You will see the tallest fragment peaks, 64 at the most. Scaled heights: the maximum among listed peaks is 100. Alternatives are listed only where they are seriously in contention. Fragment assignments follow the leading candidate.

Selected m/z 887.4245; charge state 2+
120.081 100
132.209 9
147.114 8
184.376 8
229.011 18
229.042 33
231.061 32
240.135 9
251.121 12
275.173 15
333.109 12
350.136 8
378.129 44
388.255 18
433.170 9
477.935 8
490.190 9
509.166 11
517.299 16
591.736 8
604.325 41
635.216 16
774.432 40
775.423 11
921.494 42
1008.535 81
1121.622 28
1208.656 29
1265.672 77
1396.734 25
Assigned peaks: 120.081 immonium F; 1008.535 y(9); 1265.672 y(12); 378.129 b(3); 921.494 y(8); 604.325 y(5); 774.432 y(7); 231.061 b(2); 1208.656 y(11); 1121.622 y(10); 1396.734 y(13); 388.255 y(3); 517.299 y(4); 635.216 b(6)-H2O; 275.173 y(2); 509.166 b(4); 350.136 a(3); 147.114 y(1)
Best match: N(deam)DFMGSLSFGISELQK, probability 0.98
Elemental formula: C78H120N18O27S
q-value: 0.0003
Protein: Protein kinase C beta type (PRKCB, P05771)
Protein's organism: Homo sapiens

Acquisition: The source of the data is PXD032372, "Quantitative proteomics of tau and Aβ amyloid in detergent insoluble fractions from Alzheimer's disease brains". The sample is from Homo sapiens. Sample details: material: frontal cortex; clinical group: Alzheimer's disease. Cleaved with trypsin. The instrument in this experiment was Orbitrap Eclipse; ions were fragmented by HCD.